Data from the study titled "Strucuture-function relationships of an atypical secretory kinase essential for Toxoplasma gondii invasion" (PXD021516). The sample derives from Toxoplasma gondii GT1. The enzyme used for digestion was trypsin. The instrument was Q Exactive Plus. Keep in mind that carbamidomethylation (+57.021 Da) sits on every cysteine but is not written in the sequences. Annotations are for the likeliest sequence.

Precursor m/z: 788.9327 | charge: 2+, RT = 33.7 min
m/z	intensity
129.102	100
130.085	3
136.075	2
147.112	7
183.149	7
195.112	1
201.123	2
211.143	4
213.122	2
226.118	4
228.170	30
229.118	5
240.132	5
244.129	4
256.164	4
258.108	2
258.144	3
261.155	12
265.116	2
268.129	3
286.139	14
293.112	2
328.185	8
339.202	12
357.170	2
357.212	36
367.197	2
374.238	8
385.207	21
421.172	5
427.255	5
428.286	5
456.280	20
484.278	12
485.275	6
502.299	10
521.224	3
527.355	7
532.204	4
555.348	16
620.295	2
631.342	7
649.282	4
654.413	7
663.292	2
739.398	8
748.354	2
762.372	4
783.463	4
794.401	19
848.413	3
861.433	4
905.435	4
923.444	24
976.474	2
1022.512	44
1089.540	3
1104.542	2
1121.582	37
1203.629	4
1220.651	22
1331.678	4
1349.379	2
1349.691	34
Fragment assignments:
| m/z | ion |
|---|---|
| 147.112 | y1 +K |
| 261.155 | y2 +N |
| 374.238 | y3 +L |
| 502.299 | y4 +Q |
| 631.342 | y5 +E |
| 794.401 | y6 +Y |
| 923.444 | y7 +E |
| 1022.512 | y8 +V |
| 1121.582 | y9 +V |
| 1220.651 | y10 +V |
| 1349.691 | y11 +E |
| 739.398 | y12(2+) +K |
| 228.170 | b2 +VK |
| 357.212 | b3 +E |
| 456.280 | b4 +V |
| 555.348 | b5 +V |
| 654.413 | b6 +V |
| 783.463 | b7 +E |
| 1203.629 | b10 +YEQ |
| 129.102 | y1-H2O |
| 130.085 | y1-NH3 |
| 244.129 | y2-NH3 |
| 485.275 | y4-NH3 |
| 905.435 | y7-H2O |
| 1331.678 | y11-H2O |
| 211.143 | b2-NH3 |
| 339.202 | b3-H2O |
| 428.286 | a4 |
| 527.355 | a5 |
| 201.123 | int. EV-CO |
| 229.118 | int. EV |
| 240.132 | int. KE-H2O |
| 258.108 | int. EQ |
| 258.144 | int. KE |
| 265.116 | int. EY-CO |
| 293.112 | int. EY |
| 328.185 | int. EVV |
| 421.172 | int. YEQ |
| 427.255 | int. EVVV |
| 521.224 | int. VEYE |
| 136.075 | immonium Y |
Leading candidate: VKEVVVEYEQLNK (0.99)
Monoisotopic mass: 1575.8508 Da
Precursor error: +0.0 ppm
Intensity explained: 84%
Bond coverage: 12 of 12
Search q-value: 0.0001
Precursor neutral mass: 1575.851 Da
Order not fixed by the main ion series: none